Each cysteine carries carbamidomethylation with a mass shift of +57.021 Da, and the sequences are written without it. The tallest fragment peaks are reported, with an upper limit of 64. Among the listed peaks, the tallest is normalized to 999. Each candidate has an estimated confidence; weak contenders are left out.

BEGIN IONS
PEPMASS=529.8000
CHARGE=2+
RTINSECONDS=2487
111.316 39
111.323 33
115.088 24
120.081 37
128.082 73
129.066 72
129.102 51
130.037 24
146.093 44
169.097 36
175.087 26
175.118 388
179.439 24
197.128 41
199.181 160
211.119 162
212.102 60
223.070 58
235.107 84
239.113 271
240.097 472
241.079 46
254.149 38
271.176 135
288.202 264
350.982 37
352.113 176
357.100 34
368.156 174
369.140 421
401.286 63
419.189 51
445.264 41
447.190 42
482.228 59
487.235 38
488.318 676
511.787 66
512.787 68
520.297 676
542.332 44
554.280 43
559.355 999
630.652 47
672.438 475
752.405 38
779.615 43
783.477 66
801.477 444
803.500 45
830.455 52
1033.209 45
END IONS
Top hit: QQELASLLR at M+1
Confidence: 90%
Modifications: none | Calculated monoisotopic mass: 1056.5928 Da | Cleavages seen: 7 of 8 | Neutral mass: 1057.585 Da (M+1 peak)
Ions assigned: 175.118 y1 | 239.113 b2-H2O | 240.097 b2-NH3 | 271.176 y2-NH3 | 288.202 y2 | 368.156 b3-H2O | 369.140 b3-NH3 | 401.286 y3 | 482.228 b4-NH3 | 488.318 y4 | 520.297 precursor-H2O++ | 542.332 y5-NH3 | 559.355 y5 | 672.438 y6 | 783.477 y7-H2O | 801.477 y7

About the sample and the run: The sample derives from Homo sapiens. Enzymatic digestion was performed using trypsin. Fragmentation: HCD.